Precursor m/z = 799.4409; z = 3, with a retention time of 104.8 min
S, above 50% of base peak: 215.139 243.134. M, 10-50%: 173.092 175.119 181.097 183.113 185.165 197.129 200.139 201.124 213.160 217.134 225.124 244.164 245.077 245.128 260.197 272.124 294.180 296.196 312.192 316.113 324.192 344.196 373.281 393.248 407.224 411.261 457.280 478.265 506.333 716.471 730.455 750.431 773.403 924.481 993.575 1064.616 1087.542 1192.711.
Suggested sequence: ELVTALVDEAYKAGGYPFVLLK, 0.90
Modifications: none; Elemental formula: C114H178N24O32; Precursor mass error: -1.3 ppm; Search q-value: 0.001; Protein: Thermophilic metalloprotease family protein (BG04_1813, A0A0B6AJW6); Measured neutral mass: 2395.301 Da; Residues the ladder does not order: E1-L2, V3-Y11, G14-Y16, P17-V19, L21-K22
What each peak is: 215.139 a2; 225.124 b2-H2O; 243.134 b2; 260.197 y2; 316.113 int DEA; 324.192 b3-H2O; 344.196 int PFV; 373.281 y3; 457.280 int PFVL; 716.471 y6; 993.575 y9; 1064.616 y10; 1192.711 y11

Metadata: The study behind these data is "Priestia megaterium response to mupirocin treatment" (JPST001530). The sample material stems from Priestia megaterium NBRC 15308 = ATCC 14581. Conditions of this sample: strain: NBRC 15308 (ATCC 14581). Digestion: trypsin. Instrument for these spectra: Q Exactive.